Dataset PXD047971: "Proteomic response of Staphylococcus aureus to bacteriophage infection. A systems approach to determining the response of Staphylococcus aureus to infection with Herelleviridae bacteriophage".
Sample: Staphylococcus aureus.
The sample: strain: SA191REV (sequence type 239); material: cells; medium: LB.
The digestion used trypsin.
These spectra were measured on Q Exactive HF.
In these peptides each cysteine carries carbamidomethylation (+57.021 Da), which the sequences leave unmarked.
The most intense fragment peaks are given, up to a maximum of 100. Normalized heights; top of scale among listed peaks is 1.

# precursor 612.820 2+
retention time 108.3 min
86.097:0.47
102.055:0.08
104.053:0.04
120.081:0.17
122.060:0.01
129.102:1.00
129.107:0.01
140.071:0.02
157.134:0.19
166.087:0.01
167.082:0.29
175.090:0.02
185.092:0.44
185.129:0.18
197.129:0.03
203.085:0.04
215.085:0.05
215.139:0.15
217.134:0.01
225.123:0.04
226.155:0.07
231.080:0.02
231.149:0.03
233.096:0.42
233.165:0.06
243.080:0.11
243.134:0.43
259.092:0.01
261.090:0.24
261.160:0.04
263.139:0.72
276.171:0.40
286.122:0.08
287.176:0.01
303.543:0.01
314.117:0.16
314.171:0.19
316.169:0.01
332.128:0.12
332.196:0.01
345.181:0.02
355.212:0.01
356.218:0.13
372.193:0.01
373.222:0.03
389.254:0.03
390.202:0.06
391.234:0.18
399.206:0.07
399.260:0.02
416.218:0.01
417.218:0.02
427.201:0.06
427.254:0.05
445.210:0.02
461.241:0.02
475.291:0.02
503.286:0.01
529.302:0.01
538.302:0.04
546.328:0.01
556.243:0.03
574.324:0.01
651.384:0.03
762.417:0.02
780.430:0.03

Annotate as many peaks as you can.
{"y(1) +F": 166.087, "y(2) +P": 263.139, "y(3) +K": 391.234, "y(4) +F": 538.302, "y(5) +L": 651.384, "y(6) +E": 780.430, "b(2) +EM": 261.090, "b(3) +A": 332.128, "b(4) +L": 445.210, "y(3)-H2O": 373.222, "y(6)-H2O": 762.417, "b(2)-H2O": 243.080, "b(3)-H2O": 314.117, "b(4)-H2O": 427.201, "b(5)-H2O": 556.243, "a(1)": 102.055, "a(2)": 233.096, "a(4)": 417.218, "internal-ALE": 314.171, "internal-MAL": 316.169, "internal-LEL": 356.218, "internal-ELF-H2O": 372.193, "internal-LFK": 389.254, "internal-ELF": 390.202, "internal-ALEL": 427.254, "internal-LELF": 503.286, "Imm-L/I": 86.097, "Imm-M": 104.053, "Imm-F": 120.081}

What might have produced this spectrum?
EMALELFKPF
Assignment confidence: near certain

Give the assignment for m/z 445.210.
The signal at m/z 445.210 corresponds to b(4), namely the first 4 residues (EMAL), charge 1+.

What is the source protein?
DNA-directed RNA polymerase subunit beta' (rpoC, P0C1T4), residues 360 to 369 (not unique: other genes encoding it, 2).

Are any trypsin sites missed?
No missed cleavages.